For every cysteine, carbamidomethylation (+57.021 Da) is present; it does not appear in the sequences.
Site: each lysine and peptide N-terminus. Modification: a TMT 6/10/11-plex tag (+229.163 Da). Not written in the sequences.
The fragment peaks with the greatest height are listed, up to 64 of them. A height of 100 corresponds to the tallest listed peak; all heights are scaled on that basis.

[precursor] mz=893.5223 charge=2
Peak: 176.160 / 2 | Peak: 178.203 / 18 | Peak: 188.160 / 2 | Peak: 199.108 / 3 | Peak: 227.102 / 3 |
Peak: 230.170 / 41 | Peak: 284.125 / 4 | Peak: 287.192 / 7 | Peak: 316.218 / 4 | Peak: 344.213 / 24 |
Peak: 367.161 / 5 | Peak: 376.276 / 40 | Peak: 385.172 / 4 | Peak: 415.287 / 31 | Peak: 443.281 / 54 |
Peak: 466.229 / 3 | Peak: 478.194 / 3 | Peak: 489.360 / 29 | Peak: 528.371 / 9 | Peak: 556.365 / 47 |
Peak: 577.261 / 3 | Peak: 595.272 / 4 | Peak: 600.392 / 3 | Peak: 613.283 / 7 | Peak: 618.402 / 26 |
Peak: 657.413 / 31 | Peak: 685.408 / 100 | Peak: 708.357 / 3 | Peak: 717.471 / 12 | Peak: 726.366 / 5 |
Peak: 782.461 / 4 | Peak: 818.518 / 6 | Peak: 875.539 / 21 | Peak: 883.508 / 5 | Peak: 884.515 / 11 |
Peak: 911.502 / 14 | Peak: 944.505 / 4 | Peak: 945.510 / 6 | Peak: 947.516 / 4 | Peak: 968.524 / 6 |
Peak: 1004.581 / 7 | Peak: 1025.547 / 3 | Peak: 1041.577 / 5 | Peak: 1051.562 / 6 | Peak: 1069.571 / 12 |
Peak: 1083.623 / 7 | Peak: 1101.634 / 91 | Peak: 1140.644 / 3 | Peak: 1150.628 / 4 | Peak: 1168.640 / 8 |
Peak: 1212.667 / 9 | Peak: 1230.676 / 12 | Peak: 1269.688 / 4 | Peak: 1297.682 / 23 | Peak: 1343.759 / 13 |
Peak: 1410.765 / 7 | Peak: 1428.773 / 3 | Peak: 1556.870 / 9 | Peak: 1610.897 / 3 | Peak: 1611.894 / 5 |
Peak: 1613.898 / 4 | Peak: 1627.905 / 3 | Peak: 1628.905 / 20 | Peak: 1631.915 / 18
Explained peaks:
376.276 → y1+ +K
489.360 → y2+ +I
618.402 → y3+ +E
717.471 → y4+ +V
818.518 → y5+ +T
875.539 → y6+ +G
1004.581 → y7+ +E
1101.634 → y8+ +P
1230.676 → y9+ +E
1343.759 → y10+ +L
287.192 → b1+ +G
344.213 → b2+ +G
443.281 → b3+ +V
556.365 → b4+ +L
685.408 → b5+ +E
782.461 → b6+ +P
911.502 → b7+ +E
968.524 → b8+ +G
1069.571 → b9+ +T
1168.640 → b10+ +V
1297.682 → b11+ +E
1410.765 → b12+ +I
600.392 → y3-H2O+
1083.623 → y8-H2O+
1212.667 → y9-H2O+
1051.562 → b9-H2O+
1150.628 → b10-H2O+
316.218 → a2+
415.287 → a3+
528.371 → a4+
657.413 → a5+
883.508 → a7+
1041.577 → a9+
1140.644 → a10+
1269.688 → a11+
884.515 → parent-H2O++
199.108 → int EP-CO
227.102 → int EP
284.125 → int PEG
385.172 → int PEGT
613.283 → int PEGTVE
230.170 → intact tag
Likeliest peptide: GGVLEPEGTVEIK, high
Chemical formula: C74[13C]8H138N16[15N]2O25; Calculated mass: 1785.0290 Da; Backbone bonds with an ion: 12 of 12; Protein match: Acetyl-CoA carboxylase 2 (Acacb, E9Q4Z2); Taxon: Mus musculus; Neutral mass: 1785.030 Da; Order not shown by the fragments: none

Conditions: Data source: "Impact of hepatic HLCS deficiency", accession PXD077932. The sample comes from Mus musculus. enzyme=trypsin. Which instrument and fragmentation? Orbitrap Fusion Lumos and HCD.